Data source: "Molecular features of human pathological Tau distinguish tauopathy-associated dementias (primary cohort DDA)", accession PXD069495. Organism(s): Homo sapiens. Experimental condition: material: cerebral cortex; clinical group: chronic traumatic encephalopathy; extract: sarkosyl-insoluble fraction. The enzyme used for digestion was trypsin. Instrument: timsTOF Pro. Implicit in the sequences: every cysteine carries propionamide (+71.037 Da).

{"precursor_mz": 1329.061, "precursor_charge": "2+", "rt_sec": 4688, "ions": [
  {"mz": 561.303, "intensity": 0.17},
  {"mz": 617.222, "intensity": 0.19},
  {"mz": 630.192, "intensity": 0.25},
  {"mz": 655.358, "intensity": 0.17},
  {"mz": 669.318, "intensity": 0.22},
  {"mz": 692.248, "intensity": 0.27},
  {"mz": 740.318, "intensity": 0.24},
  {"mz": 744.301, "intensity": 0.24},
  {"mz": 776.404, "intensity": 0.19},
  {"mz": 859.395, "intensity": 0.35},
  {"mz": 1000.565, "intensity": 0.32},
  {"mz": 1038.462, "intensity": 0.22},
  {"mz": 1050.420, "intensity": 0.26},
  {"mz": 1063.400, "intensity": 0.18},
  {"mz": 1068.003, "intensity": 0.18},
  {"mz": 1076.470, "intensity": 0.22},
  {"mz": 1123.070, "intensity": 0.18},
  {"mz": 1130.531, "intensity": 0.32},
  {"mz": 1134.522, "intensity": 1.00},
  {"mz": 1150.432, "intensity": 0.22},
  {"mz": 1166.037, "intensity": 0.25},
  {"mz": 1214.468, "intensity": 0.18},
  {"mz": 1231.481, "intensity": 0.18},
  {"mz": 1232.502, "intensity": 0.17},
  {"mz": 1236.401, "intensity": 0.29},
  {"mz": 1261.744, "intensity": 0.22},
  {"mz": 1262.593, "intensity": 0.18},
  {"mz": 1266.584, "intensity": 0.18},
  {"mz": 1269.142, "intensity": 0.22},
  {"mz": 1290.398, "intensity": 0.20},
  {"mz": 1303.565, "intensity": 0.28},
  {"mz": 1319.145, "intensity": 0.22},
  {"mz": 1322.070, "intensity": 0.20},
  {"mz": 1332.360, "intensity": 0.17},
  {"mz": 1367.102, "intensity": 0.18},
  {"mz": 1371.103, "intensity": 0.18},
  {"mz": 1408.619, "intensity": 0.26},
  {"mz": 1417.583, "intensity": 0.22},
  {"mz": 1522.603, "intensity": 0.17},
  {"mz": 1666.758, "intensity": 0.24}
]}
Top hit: SDCGEWQWSVCVPTSGDCGLGTR(cit) (prob. 30%); else SDCGEWQWSVCVPTSGDCGLGTR picked at isotope +1 (prob. 10%); else something else (prob. 60%)
The extra dalton could be deamidation or an isotope peak.
Precursor neutral mass: 2656.107 Da
Explained peaks (best match):
1038.462  y10
1063.400  b8
1150.432  b9
1231.481  b10-H2O
1408.619  y13
1522.603  b12